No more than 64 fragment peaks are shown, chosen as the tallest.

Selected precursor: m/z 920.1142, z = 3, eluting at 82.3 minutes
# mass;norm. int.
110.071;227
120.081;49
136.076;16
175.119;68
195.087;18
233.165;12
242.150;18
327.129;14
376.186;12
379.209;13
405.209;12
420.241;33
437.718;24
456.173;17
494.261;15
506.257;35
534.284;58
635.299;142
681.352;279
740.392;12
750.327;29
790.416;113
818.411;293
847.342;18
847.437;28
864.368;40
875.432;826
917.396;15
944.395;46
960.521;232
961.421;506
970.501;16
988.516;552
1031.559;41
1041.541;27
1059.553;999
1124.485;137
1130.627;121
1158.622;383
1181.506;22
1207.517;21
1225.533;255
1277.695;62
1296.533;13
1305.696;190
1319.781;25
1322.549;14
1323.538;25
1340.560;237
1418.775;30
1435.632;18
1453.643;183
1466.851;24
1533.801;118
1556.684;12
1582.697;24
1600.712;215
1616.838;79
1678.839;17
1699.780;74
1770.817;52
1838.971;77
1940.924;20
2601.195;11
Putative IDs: {"[+304.2071]-DNFHGLAVFLDTYPNDETTER": 0.99}
Modified residues: a TMTpro tag on the N-terminus
Chemical formula: C116[13C]7H181N29[15N]2O41
Monoisotopic mass: 2757.3207 Da
Bond coverage: 19 of 20
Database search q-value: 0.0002
Protein's organism: Rattus norvegicus
Peak labels: 110.071 immonium H; 120.081 immonium F; 136.076 immonium Y; 175.119 y1; 195.087 int HG; 242.150 int GLA; 327.129 int PND; 376.186 int FLD; 379.209 int HGLA; 405.209 y3; 420.241 b1; 456.173 int PNDE; 506.257 y4; 534.284 b2; 635.299 y5; 681.352 b3; 750.327 y6; 790.416 a4; 818.411 b4; 847.342 y7-17; 847.437 a5; 864.368 y7; 875.432 b5; 944.395 y8-17; 960.521 a6; 961.421 y8; 970.501 b6-18; 988.516 b6; 1031.559 a7; 1041.541 b7-18; 1059.553 b7; 1124.485 y9; 1130.627 a8; 1158.622 b8; 1207.517 y10-18; 1225.533 y10; 1277.695 a9; 1305.696 b9; 1322.549 y11-18; 1323.538 y11-17; 1340.560 y11; 1418.775 b10; 1435.632 y12-18; 1453.643 y12; 1533.801 b11; 1582.697 y13-18; 1600.712 y13; 1616.838 b12-18; 1699.780 y14; 1770.817 y15; 1940.924 y17

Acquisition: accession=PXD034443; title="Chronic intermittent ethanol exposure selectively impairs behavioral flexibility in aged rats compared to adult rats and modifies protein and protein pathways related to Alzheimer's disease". Sample from Rattus norvegicus. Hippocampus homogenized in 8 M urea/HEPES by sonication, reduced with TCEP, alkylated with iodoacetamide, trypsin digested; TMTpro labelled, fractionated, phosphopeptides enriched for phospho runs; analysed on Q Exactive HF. Sample details: material: hippocampus; time: aged (70 weeks old at start); tmt mix: ethanol gavage and water gavage rats; fraction: 23. Enzymatic digestion was performed using trypsin. Measurements were performed with Q Exactive HF as the instrument.